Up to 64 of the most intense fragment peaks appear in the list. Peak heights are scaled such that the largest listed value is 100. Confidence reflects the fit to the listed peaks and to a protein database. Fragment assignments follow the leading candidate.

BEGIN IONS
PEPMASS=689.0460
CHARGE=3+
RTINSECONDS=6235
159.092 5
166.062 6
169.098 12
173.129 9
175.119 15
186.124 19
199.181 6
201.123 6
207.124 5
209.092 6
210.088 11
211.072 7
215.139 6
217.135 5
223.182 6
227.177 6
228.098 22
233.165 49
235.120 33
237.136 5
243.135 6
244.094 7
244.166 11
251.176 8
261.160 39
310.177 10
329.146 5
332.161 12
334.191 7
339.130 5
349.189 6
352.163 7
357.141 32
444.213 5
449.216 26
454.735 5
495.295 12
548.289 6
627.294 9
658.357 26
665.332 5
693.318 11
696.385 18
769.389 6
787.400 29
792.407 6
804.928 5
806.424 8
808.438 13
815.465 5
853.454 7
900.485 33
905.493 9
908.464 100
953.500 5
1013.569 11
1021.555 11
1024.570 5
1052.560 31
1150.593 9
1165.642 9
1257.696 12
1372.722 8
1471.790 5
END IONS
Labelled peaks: 233.165 is a2, 261.160 is b2, 900.485 is y6, 1052.560 is b9, 787.400 is y5, 449.216 is int. PHVD, 658.357 is y4, 808.438 is b7, 1257.696 is y9, 495.295 is y3, 1013.569 is y7, 310.177 is y2, 905.493 is b8, 1165.642 is b10, 1372.722 is y10, 334.191 is int. VPH, 352.163 is int. HVD, 853.454 is y13 2+, 769.389 is y5-H2O, 804.928 is y12 2+, 1471.790 is y11, 1024.570 is a9
Call: FLVPHVDPFILEYK[+57.0215]YK
Confidence: medium, 65%
Other candidates: FLVPHVDPFILEYKYK[+57.0215] (very low, 20%)
Neutral mass: 2064.116 Da

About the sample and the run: The origin of the sample is Bombyx mori. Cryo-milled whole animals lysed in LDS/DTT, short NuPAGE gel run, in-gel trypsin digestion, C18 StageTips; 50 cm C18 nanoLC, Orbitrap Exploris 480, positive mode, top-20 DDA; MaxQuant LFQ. Sample conditions: material: whole animal; time: pupa, day 3 post-pupation; stage: pupa. Proteolytic enzyme: trypsin. Spectra were recorded on Orbitrap Exploris 480 using HCD fragmentation.